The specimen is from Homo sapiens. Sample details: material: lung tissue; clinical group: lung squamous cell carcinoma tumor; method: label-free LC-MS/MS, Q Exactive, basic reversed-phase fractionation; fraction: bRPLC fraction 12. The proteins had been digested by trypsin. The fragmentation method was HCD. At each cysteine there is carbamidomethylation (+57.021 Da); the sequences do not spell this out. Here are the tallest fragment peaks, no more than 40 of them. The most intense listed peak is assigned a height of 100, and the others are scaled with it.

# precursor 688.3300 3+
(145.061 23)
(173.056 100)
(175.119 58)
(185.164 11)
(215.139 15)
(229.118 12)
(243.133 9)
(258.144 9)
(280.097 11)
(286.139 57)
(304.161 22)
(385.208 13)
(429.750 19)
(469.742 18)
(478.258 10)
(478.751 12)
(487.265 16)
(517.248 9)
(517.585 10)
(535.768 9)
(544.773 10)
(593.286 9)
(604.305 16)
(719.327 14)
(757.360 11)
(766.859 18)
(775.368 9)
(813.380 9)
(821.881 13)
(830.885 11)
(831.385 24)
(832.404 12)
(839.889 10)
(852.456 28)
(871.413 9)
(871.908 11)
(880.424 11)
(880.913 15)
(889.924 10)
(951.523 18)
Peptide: [Carbamyl]-ELVEFAQDDDRLREER (confident, 99%)
Mods: carbamylation on the N-terminus | Precursor mass error: -1.6 ppm | Cleavages seen: 9 of 15 | Order taken from the database: F5-D8, R11-E14
Peak identities: 175.119 (y1) | 304.161 (y2) | 429.750 (y6^2) | 487.265 (y7^2) | 544.773 (y8^2) | 775.368 (y12^2) | 839.889 (y13^2) | 173.056 (b1) | 286.139 (b2) | 385.208 (b3) | 880.424 (b14^2) | 478.258 (y7-H2O^2) | 478.751 (y7-NH3^2) | 535.768 (y8-H2O^2) | 593.286 (y9-H2O^2) | 766.859 (y12-NH3^2) | 830.885 (y13-H2O^2) | 831.385 (y13-NH3^2) | 880.913 (y14-NH3^2) | 871.413 (b14-H2O^2) | 871.908 (b14-NH3^2) | 145.061 (a1) | 258.144 (a2) | 229.118 (internal VE)